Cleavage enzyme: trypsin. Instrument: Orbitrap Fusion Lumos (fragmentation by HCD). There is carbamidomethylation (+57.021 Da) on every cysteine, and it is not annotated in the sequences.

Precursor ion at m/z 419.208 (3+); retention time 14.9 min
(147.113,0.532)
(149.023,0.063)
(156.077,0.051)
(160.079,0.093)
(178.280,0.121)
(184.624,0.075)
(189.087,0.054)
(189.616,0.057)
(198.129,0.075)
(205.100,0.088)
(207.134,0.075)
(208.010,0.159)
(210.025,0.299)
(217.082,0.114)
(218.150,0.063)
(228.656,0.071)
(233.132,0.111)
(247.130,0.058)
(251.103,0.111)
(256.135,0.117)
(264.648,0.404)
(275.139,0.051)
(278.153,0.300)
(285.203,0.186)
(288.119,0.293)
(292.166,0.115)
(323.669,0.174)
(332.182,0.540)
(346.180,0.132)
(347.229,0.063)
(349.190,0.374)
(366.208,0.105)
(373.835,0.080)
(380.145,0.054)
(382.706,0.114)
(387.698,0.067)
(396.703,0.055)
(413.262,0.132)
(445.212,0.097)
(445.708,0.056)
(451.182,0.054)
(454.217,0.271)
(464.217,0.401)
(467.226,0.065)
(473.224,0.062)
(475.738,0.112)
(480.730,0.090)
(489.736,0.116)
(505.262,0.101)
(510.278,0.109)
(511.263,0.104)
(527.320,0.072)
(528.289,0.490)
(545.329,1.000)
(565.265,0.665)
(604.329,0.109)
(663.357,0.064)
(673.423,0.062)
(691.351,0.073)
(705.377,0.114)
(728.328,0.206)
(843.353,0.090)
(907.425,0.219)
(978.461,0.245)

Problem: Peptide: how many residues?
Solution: 10 residues in total.

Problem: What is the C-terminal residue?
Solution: Lysine [K].

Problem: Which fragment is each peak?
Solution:
147.113 y1 +K
278.153 y2 +M
349.190 y3 +A
464.217 y4 +D
565.265 y5 +T
728.328 y6 +Y
843.353 y7 +D
285.203 b2 +RK
413.262 b3 +Q
207.134 b3²⁺
528.289 b4 +D
264.648 b4²⁺
691.351 b5 +Y
346.180 b5²⁺
396.703 b6²⁺ +T
907.425 b7 +D
454.217 b7²⁺
978.461 b8 +A
489.736 b8²⁺
198.129 b3-H2O²⁺
510.278 b4-H2O
511.263 b4-NH3
256.135 b4-NH3²⁺
387.698 b6-H2O²⁺
445.212 b7-H2O²⁺
445.708 b7-NH3²⁺
480.730 b8-H2O²⁺
663.357 a5
189.087 int TD-CO
217.082 int TD
288.119 int TDA
380.145 int DYT
451.182 int YTDA

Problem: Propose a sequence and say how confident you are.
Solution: RKQDYTDAMK, probability 99%